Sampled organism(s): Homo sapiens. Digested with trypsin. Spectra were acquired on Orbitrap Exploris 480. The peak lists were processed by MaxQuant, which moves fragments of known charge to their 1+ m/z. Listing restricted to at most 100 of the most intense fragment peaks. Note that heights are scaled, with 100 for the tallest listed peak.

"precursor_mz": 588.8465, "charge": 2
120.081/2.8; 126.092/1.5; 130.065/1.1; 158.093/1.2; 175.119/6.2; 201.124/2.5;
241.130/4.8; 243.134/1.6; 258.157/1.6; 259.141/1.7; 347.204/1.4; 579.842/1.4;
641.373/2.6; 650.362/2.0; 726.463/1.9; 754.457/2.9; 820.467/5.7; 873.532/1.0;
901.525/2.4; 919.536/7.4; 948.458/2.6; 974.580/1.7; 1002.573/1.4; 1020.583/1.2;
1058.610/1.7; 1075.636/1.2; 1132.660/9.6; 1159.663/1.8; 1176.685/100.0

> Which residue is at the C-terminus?
Arginine, symbol R.

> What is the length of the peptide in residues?
A total of 10 residues.

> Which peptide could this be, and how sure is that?
TRVGINIFTR
Confidence: 0.99
Runners-up: -

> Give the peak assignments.
120.081 imm(F); 158.093 y1-NH3; 175.119 y1; 241.130 b2-NH3; 258.157 b2; 259.141 y2-NH3; 579.842 precursor-H2O++; 641.373 b6; 650.362 y5; 726.463 a7; 754.457 b7; 820.467 y7; 873.532 a8; 901.525 b8; 919.536 y8; 974.580 a9; 1002.573 b9; 1058.610 y9-NH3; 1075.636 y9; 1176.685 precursor